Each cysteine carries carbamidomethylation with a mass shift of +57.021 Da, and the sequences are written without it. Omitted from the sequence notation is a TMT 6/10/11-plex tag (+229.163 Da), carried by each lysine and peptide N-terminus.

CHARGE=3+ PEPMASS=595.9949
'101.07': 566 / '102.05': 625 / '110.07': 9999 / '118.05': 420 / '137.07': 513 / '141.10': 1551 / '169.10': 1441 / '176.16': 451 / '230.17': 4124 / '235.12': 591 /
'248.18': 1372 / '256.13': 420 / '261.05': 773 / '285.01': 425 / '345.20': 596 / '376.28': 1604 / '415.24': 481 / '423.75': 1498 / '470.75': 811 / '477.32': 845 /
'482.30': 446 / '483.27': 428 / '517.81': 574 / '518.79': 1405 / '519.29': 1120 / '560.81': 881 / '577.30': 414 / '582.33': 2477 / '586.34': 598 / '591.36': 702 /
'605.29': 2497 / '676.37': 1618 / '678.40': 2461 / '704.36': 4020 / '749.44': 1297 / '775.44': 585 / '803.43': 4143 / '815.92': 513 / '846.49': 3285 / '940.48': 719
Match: TCNVVHPASNTK [99%]
PTMs: only the fixed ones
Error: +1.1 ppm
Bonds covered: 9 of 11
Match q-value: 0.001
Neutral mass: 1784.963 Da
Cleavage: one end was not made by the enzyme
Order not shown by the fragments: T1-N3
Peak annotations: immonium H at 110.07, int(PA-28) at 141.10, int(PA) at 169.10, tag ion at 230.17, int(HP) at 235.12, int(PAS) at 256.13, y1 at 376.28, y6-17^2 at 415.24, y6^2 at 423.75, b6^2 at 470.75, y2 at 477.32, y7-18^2 at 483.27, a3 at 577.30, y3 at 591.36, b3 at 605.29, a4 at 676.37, y4 at 678.40, b4 at 704.36, y5 at 749.44, a5 at 775.44, b5 at 803.43, y6 at 846.49, b6 at 940.48

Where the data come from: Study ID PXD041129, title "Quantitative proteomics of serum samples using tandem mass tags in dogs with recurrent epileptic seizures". Material from Canis lupus was analysed. The sample: material: serum. Proteolysis: trypsin. Mass spectrometer used: Q Exactive.